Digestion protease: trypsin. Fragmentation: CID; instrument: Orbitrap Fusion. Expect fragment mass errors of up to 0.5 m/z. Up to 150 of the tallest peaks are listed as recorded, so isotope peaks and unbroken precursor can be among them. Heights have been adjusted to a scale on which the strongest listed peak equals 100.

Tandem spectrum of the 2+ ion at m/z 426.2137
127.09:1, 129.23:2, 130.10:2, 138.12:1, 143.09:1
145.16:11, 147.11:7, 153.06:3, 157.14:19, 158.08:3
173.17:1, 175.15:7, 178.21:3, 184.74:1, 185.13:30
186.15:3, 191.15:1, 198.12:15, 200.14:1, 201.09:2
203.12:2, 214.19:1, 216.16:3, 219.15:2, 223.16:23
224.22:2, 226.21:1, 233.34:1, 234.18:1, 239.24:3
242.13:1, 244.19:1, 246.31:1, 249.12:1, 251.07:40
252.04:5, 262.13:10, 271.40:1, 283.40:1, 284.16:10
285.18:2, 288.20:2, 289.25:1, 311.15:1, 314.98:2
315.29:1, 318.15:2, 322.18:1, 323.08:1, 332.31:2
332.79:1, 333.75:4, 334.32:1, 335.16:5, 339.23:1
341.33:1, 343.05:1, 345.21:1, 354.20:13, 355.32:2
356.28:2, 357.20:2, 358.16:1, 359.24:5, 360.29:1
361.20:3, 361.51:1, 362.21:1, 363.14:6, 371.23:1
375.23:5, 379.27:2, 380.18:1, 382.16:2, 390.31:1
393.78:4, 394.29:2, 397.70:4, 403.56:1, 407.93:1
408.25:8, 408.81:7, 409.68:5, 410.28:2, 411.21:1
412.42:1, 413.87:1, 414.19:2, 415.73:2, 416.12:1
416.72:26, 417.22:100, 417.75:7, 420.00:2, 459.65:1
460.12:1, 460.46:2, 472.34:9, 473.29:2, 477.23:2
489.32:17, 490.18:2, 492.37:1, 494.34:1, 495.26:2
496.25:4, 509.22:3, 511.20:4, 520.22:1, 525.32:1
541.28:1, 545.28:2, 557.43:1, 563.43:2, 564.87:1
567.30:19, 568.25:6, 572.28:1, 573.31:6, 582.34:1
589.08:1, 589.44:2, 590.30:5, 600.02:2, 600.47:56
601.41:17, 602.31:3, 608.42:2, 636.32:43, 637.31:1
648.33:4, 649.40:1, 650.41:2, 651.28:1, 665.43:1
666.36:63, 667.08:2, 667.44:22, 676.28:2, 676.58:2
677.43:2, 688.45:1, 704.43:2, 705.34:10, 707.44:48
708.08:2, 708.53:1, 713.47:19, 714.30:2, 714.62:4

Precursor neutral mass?
Evaluating 2 × (m/z − 1.00728) gives 850.413 Da.

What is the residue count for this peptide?
8 residues in total.

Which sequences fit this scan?
GSAFNIDK 99%

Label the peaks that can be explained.
y1 +K = 147.11, y2 +D = 262.13, y3 +I = 375.23, y4 +N = 489.32, y5 +F = 636.32, y6 +A = 707.44, y6++ = 354.20, b2 +GS = 145.16, b3 +A = 216.16, b4 +F = 363.14, b6 +NI = 590.30, b7 +D = 705.34, y4-NH3 = 472.34, b3-H2O = 198.12, b6-NH3 = 573.31, parent-H2O++ = 417.22, y4-NH3 13C = 473.29, y4 13C = 490.18, y5 13C = 637.31

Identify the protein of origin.
Mg-protoporphyrin IX chelatase (AB1Y20_000090, A0AB34K4W5), residues 146 to 153.